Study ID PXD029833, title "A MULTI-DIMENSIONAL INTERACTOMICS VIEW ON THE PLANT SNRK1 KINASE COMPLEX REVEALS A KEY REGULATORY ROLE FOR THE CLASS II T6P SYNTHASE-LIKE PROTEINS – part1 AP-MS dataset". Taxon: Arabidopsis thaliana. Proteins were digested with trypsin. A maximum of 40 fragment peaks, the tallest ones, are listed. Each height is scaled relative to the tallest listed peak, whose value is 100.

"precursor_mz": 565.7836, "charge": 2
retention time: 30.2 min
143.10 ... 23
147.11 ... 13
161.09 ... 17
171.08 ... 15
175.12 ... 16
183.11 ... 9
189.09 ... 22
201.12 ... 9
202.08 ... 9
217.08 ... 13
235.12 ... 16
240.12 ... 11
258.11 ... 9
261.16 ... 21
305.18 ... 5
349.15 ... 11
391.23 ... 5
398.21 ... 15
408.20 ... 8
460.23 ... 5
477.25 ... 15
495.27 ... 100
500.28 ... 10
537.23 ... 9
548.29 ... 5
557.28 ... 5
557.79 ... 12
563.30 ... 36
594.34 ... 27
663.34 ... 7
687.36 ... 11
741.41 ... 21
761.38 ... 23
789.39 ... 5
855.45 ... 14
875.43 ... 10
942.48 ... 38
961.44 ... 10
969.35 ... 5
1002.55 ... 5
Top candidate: STSNFVPHGGK [99%]
Mods: none
Elemental formula: C49H75N15O16
Calculated mass: 1129.5516 Da
Error: +0.9 ppm
Matched intensity: 56%
Bonds covered: 8 of 10
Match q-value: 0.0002
Precursor neutral mass: 1129.553 Da
Residues whose order the peaks leave open: S1-T2
Labelled peaks: 147.11 (y1) | 161.09 (a2) | 171.08 (b2-H2O) | 189.09 (b2) | 202.08 (internal SN) | 235.12 (internal PH) | 258.11 (b3-H2O) | 261.16 (y3) | 398.21 (y4) | 495.27 (y5) | 537.23 (b5) | 557.28 (prec-NH3++) | 594.34 (y6) | 741.41 (y7) | 855.45 (y8) | 942.48 (y9)